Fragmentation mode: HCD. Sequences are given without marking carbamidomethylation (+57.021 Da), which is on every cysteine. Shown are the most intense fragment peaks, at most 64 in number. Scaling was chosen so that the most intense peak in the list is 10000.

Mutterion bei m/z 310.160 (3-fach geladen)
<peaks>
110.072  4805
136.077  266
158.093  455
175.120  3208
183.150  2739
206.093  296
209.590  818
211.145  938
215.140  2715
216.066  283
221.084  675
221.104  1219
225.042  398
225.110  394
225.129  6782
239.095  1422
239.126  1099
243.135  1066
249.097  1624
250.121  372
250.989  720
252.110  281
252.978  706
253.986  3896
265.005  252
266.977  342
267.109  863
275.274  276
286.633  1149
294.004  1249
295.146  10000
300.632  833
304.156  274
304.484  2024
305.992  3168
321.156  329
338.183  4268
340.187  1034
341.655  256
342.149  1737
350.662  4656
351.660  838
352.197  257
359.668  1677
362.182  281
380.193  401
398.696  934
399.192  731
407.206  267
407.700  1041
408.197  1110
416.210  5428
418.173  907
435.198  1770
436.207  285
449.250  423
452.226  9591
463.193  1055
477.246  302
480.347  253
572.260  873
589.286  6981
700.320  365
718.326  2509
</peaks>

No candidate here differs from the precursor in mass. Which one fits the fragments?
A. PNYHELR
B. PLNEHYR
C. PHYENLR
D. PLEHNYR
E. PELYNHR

Which one? D, PLEHNYR. Ion matches (b and y): 2 for A, 6 for B, 2 for C, 12 for D and 5 for E.

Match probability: 0.99
Peak assignments:
110.072	Imm-H
136.077	Imm-Y
158.093	y1-NH3
175.120	y1
183.150	a2
211.145	b2
215.140	internal LE-CO
239.126	b4++
243.135	internal LE
249.097	internal EH-H2O
252.110	internal HN
267.109	internal EH
286.633	y4-NH3++
295.146	y4++
304.156	parent-H2O+++
304.484	parent-NH3+++
321.156	y2-NH3
338.183	y2
340.187	b3
350.662	y5-H2O++
359.668	y5++
362.182	internal LEH-H2O
380.193	internal LEH
407.206	y6-H2O++
407.700	y6-NH3++
416.210	y6++
435.198	y3-NH3
449.250	a4
452.226	y3
477.246	b4
572.260	y4-NH3
589.286	y4
700.320	y5-H2O
718.326	y5